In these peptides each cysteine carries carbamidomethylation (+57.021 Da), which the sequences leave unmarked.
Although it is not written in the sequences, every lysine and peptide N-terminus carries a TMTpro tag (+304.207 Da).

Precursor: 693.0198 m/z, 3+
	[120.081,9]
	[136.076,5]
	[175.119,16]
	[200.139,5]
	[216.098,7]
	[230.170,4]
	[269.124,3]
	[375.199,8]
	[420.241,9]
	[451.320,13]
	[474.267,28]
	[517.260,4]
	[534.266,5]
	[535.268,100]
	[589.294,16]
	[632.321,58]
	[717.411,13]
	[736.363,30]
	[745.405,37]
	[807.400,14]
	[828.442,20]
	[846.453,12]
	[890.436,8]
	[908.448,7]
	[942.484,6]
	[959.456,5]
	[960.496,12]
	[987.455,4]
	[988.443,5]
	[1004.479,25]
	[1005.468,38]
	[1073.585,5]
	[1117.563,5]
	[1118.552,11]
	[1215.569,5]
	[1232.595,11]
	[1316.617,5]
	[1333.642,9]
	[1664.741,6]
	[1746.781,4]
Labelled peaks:
  120.081 immonium F
  175.119 y(1)
  216.098 internal TN
  269.124 internal NT[-18.0106]A
  375.199 y(3)
  420.241 b(1)
  474.267 y(4)
  517.260 b(2)-H2O
  535.268 b(2)
  589.294 y(5)
  632.321 b(3)
  717.411 a(4)
  736.363 y(6)
  745.405 b(4)
  807.400 y(7)
  828.442 b(5)-H2O
  846.453 b(5)
  890.436 y(8)
  942.484 b(6)-H2O
  960.496 b(6)
  987.455 y(9)-NH3
  1004.479 y(9)
  1073.585 b(7)
  1117.563 y(10)
Peptide: DDPLTNLNT[-18.0106]AFDVAER
ID confidence: medium

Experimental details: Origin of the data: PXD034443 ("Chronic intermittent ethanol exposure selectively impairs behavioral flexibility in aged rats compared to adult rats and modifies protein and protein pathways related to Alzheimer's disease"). Source species: Rattus norvegicus. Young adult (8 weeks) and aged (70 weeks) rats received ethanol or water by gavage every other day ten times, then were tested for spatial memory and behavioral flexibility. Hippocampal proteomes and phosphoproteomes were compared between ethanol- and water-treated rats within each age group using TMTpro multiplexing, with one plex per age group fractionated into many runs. Cleavage enzyme: trypsin. The spectra were recorded on Q Exactive HF.